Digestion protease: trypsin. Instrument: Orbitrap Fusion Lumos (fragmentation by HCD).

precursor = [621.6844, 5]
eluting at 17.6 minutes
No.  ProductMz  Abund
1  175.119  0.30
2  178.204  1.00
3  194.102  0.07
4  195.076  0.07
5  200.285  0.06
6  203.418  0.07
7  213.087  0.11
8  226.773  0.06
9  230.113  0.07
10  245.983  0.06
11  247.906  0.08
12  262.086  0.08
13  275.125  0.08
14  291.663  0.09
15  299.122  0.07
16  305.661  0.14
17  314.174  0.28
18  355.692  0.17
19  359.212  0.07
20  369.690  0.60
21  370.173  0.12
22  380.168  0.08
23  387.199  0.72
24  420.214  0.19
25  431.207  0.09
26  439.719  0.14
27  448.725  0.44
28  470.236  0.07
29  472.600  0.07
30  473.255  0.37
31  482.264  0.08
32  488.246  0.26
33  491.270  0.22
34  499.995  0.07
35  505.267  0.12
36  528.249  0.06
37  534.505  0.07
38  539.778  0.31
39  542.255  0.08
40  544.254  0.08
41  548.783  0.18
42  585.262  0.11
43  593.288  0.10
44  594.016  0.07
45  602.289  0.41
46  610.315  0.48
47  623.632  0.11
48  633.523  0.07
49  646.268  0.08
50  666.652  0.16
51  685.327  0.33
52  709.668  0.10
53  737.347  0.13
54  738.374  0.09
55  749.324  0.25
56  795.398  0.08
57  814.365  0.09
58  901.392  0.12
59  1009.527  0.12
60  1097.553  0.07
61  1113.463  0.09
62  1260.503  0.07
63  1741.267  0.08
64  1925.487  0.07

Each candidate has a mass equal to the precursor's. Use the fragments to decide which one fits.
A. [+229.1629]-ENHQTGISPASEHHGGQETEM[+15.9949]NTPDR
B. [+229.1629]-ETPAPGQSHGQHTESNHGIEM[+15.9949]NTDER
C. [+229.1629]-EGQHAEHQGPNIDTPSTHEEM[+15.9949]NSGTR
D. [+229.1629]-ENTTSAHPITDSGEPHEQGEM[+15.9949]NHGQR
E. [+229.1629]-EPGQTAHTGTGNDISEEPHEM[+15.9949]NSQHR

A; [+229.1629]-ENHQTGISPASEHHGGQETEM[+15.9949]NTPDR. The matched b and y ions number 18 for A, 2 for B, 4 for C, 3 for D and 2 for E.

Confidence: confident, 99%
Peak annotations:
175.119 → y1
194.102 → y3^2+
213.087 → int. PD
230.113 → int. QT
262.086 → int. M[+15.9949]N
275.125 → int. HH
305.661 → b3^2+
359.212 → b1
369.690 → b4^2+
370.173 → y3-NH3
380.168 → int. NHQ
387.199 → y3
420.214 → b5^2+
439.719 → b6-H2O^2+
448.725 → b6^2+
470.236 → y4-H2O
473.255 → b2
488.246 → y4
505.267 → b7^2+
539.778 → b8-H2O^2+
548.783 → b8^2+
585.262 → y5-NH3
593.288 → b3-NH3
602.289 → y5
610.315 → b3
623.632 → b16^3+
685.327 → y6-CH4SO
738.374 → b4
749.324 → y6
814.365 → y7-CH4SO
1009.527 → b7